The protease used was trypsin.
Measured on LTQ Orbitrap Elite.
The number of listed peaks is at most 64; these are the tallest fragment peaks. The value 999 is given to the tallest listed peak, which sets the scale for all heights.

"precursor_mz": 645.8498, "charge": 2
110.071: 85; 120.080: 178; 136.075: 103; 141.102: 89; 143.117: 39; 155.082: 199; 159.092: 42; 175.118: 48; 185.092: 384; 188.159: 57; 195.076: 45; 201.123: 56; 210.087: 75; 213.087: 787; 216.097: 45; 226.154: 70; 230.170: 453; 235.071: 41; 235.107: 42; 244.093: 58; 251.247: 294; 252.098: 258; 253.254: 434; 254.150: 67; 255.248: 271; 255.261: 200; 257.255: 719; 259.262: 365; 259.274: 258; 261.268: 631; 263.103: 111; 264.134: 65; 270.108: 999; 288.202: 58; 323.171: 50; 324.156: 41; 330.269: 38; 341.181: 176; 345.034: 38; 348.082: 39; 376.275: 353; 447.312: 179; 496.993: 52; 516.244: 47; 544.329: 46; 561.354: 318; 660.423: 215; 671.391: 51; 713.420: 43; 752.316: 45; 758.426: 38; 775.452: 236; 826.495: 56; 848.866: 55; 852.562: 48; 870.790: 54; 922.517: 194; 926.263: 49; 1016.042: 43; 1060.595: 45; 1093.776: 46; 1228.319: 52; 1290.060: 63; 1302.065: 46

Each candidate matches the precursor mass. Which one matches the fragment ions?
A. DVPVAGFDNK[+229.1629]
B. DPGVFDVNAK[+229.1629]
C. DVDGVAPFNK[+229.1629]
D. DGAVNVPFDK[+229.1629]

B (DPGVFDVNAK[+229.1629]).

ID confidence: 99%
Interpreted peaks: 270.108 -> b3 | 213.087 -> b2 | 230.170 -> intact tag | 185.092 -> a2 | 376.275 -> y1 | 561.354 -> y3 | 252.098 -> b3-H2O | 775.452 -> y5 | 660.423 -> y4 | 155.082 -> internal PG | 922.517 -> y6 | 447.312 -> y2 | 120.080 -> F immonium | 263.103 -> internal FD | 254.150 -> internal PGV | 516.244 -> b5 | 544.329 -> y3-NH3 | 1060.595 -> y8-H2O | 195.076 -> b2-H2O | 235.107 -> internal FD-CO | 758.426 -> y5-NH3